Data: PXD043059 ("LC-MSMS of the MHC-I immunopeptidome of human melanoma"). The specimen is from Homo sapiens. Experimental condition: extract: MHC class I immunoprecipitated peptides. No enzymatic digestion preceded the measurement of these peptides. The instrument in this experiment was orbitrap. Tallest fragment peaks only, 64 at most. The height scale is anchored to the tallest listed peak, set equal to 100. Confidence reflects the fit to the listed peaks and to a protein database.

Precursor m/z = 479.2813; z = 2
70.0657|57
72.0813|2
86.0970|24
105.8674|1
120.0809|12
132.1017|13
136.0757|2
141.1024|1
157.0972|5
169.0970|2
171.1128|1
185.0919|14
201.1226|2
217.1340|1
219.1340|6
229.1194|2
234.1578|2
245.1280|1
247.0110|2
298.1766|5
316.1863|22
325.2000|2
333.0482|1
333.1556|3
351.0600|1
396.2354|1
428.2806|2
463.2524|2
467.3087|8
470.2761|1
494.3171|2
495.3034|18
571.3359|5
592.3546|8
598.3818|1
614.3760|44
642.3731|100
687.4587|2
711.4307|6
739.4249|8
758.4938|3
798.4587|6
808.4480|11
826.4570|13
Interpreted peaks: 70.0657: imm P, 72.0813: imm V, 86.0970: imm L/I, 120.0809: imm F, 132.1017: y1, 141.1024: a2, 157.0972: int PS-28, 169.0970: b2, 171.1128: int AV, 185.0919: int PS, 201.1226: y2-18, 217.1340: int FP-28, 219.1340: y2, 245.1280: int FP, 298.1766: y3-18, 316.1863: y3, 325.2000: b3, 396.2354: b4, 463.2524: y4, 467.3087: a5, 470.2761: prec-18^2+, 495.3034: b5, 571.3359: int PRAVF, 614.3760: a6, 642.3731: b6, 711.4307: a7, 739.4249: b7, 798.4587: a8, 808.4480: b8-18, 826.4570: b8
Leading candidate: APRAVFPSI - 99%
Modifications: none
Elemental formula: C45H72N12O11
Backbone bonds with an ion: 7 of 8
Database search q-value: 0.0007
Observed mass: 956.548 Da
Stretches of unproven order: A1-P2